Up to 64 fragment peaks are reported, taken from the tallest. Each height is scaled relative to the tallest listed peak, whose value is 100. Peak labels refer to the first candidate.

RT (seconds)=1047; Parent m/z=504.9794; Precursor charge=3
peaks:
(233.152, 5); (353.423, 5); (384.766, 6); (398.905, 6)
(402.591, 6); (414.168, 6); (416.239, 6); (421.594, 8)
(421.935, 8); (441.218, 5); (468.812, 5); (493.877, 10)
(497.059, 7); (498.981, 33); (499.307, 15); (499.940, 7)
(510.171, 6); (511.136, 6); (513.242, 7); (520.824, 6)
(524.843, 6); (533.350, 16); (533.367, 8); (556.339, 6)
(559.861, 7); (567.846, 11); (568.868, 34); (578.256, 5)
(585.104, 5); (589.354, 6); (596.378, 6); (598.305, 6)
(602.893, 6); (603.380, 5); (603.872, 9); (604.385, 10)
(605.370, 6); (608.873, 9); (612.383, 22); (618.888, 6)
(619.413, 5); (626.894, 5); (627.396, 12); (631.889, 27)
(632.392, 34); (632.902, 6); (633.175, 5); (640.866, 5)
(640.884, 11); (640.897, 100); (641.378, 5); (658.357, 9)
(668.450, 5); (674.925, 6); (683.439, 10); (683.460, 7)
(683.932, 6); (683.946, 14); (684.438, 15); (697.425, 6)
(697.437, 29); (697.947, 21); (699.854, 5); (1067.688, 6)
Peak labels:
640.897,b14^2
632.392,b14-H2O^2 13C
568.868,b12^2
498.981,p-H2O^3
697.437,b15^2
631.889,b14-H2O^2
612.383,b13^2
533.350,b11^2
499.307,p-NH3^3
603.872,b13-NH3^2
559.861,b12-H2O^2
524.843,b11-NH3^2
668.450,b6
233.152,y2
603.380,b13-H2O^2
Top hit: AKKRIAVIGAGASGLT
Chance of being right: 90%
Modifications: none
Molecular formula: C66H121N21O19
Calculated monoisotopic mass: 1511.9148 Da
Precursor mass error: +1.1 ppm
Matched intensity: 49%
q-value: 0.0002
Taxon: Mus musculus

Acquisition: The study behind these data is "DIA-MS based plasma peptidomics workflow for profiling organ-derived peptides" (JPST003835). The sample was sourced from Mus musculus. Sample details: material: liver; extract: endogenous peptide extract. Data were acquired on peptides that had not been treated with a protease. Mass spectrometer used: timsTOF HT.